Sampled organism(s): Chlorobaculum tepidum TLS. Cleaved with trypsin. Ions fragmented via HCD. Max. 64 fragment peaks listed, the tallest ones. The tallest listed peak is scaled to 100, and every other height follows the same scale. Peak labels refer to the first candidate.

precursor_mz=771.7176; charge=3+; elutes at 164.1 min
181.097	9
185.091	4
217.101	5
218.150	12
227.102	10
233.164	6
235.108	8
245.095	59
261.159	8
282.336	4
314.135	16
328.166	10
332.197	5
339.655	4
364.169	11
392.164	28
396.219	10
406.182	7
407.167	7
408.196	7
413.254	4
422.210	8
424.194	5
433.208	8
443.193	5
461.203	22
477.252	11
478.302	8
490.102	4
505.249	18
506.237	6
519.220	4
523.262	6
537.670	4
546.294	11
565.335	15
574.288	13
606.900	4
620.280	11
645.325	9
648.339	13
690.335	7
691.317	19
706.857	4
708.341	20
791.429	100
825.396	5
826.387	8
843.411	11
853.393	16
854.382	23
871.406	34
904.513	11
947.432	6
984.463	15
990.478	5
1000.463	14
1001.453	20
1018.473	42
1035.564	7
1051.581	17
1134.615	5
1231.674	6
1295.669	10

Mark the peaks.
217.101 int(PM(ox)-CO), 218.150 y2, 227.102 int(PE), 233.164 int(FI-CO), 235.108 int(AY), 245.095 int(PM(ox)), 261.159 int(FI), 314.135 int(PES), 332.197 int(FIA), 392.164 int(FPM(ox)), 396.219 y7++, 406.182 b4-H2O, 407.167 b4-NH3, 408.196 int(M(ox)FI), 424.194 b4, 461.203 int(PESF), 478.302 y4, 505.249 b5-H2O, 506.237 b5-NH3, 523.262 b5, 565.335 y5, 574.288 int(PESFI), 620.280 b6-NH3, 645.325 int(PESFIA), 648.339 y11++, 690.335 b7-H2O, 691.317 b7-NH3, 708.341 b7, 791.429 y7, 843.411 a8, 853.393 b8-H2O, 854.382 b8-NH3, 871.406 b8, 904.513 y8, 990.478 a9, 1000.463 b9-H2O, 1001.453 b9-NH3, 1018.473 b9, 1051.581 y9, 1134.615 y10-CH4SO, 1231.674 y11-CH4SO, 1295.669 y11

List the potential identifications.
- QTGHVNAYFPM(ox)FIPESFIAK (almost certain)